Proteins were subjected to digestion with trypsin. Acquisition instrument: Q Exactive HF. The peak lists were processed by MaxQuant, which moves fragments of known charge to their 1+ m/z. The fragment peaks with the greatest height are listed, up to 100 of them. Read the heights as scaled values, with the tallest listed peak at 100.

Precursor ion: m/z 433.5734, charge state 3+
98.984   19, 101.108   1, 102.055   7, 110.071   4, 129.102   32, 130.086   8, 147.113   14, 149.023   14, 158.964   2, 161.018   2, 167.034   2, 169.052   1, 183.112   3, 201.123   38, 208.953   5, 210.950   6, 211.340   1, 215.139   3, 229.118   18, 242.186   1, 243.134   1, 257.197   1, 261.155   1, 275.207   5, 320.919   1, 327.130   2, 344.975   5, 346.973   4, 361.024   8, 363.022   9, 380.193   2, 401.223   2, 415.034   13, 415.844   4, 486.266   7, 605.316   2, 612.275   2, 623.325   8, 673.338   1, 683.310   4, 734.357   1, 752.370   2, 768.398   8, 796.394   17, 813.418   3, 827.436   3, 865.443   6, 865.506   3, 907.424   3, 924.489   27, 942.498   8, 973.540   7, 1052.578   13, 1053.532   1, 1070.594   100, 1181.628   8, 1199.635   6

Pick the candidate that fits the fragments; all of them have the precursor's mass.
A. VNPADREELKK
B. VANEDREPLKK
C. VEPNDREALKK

Option C: VEPNDREALKK. Matching the b and y ions to the spectrum gives 3 for A, 3 for B and 6 for C.

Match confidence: 0.99
Marked peaks:
| m/z | ion |
|---|---|
| 101.108 | Imm-K |
| 102.055 | Imm-E |
| 129.102 | y1-H2O+ |
| 130.086 | y1-NH3+ |
| 147.113 | y1+ |
| 201.123 | a2+ |
| 229.118 | b2+ |
| 242.186 | int LK |
| 257.197 | y2-H2O+ |
| 275.207 | y2+ |
| 327.130 | int PND |
| 612.275 | int PNDRE |
| 683.310 | int PNDREA |
| 973.540 | y8+ |
| 1052.578 | y9-H2O+ |
| 1070.594 | y9+ |
| 1181.628 | y10-H2O+ |
| 1199.635 | y10+ |